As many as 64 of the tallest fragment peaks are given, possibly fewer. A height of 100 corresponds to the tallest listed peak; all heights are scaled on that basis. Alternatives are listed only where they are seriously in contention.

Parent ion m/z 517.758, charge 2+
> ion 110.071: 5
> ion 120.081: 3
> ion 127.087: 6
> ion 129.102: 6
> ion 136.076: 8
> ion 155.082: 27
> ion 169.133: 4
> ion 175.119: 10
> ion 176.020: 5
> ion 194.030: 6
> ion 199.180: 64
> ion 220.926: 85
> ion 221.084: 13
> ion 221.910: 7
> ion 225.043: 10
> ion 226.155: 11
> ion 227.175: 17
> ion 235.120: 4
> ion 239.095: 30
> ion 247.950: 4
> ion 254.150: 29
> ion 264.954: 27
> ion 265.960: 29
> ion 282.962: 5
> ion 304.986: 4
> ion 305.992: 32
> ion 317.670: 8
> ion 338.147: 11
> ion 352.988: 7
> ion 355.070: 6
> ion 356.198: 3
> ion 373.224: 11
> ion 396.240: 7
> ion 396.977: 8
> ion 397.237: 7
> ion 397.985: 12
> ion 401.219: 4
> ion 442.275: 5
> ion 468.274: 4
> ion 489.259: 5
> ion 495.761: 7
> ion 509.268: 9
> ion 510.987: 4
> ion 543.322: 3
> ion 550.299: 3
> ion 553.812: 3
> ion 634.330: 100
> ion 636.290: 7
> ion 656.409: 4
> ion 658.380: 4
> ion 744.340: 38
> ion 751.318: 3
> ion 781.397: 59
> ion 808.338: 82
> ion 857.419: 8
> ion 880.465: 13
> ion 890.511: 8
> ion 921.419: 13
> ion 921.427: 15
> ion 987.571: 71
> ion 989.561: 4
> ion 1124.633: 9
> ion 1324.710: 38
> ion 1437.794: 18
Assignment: LLGDM[Oxidation]WQR, very high, 99%
Mods: oxidation on M5; Chemical formula: C45H71N13O13S; Share of listed intensity explained: 23%; Bonds covered: 6 of 7; Precursor neutral mass: 1033.501 Da
What each peak is: 175.119: y1, 489.259: y3, 636.290: y4, 751.318: y5, 808.338: y6, 921.427: y7, 227.175: b2, 744.340: y6-CH4SO, 199.180: a2

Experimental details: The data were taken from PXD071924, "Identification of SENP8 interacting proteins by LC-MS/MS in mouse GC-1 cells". Species sampled: Mus musculus. Sample conditions: strain: GC-1 spermatogonial cell line; material: cell lysate; extract: anti-Flag immunoprecipitation, in-gel digest. The protein sample was treated with trypsin for digestion. These spectra were measured on Orbitrap Fusion Lumos. The peak lists were processed by MaxQuant, which moves fragments of known charge to their 1+ m/z.